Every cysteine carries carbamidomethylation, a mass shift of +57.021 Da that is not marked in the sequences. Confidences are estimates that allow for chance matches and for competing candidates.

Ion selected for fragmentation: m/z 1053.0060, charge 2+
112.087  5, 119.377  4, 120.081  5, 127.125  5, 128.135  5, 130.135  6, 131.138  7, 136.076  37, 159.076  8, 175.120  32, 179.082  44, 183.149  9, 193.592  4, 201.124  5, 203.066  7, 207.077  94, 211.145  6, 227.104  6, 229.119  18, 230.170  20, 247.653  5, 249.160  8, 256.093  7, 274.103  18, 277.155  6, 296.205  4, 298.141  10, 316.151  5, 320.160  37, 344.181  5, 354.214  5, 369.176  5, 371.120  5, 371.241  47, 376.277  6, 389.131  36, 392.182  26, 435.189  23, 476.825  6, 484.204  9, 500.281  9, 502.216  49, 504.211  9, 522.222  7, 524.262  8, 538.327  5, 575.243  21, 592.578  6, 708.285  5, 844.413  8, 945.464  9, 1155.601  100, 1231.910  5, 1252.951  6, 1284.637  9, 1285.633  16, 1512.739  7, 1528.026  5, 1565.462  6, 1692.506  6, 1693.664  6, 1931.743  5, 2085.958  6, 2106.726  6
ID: [Carbamyl]-YIDSADLEPITSQEEPVR
ID confidence: almost certain, 99%
Mods: carbamylation on the N-terminus
Chemical formula: C90H141N23O35
Monoisotopic mass: 2103.9960 Da
Species: Homo sapiens
Observed mass: 2103.997 Da
Peak assignments: y1 175.120, y3 371.241, y4 500.281, y7 844.413, y8 945.464, y10 1155.601, y11 1284.637, y13 1512.739, b1 207.077, b2 320.160, b3 435.189, b4 522.222, b6 708.285, y3-NH3 354.214, b4-H2O 504.211, b5-H2O 575.243, a1 179.082, int. SA 159.076, int. PI-CO 183.149, int. ID-CO 201.124, int. DS 203.066, int. PI 211.145, int. EP 227.104, int. ID 229.119, int. DSA-H2O 256.093, int. DSA 274.103, int. IDS-H2O 298.141, int. IDS 316.151, int. DSAD 389.131, int. QEEP 484.204, immonium R-NH3 112.087, immonium Y 136.076

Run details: The specimen is from Homo sapiens. The digesting enzyme was trypsin. Dissociation method: HCD.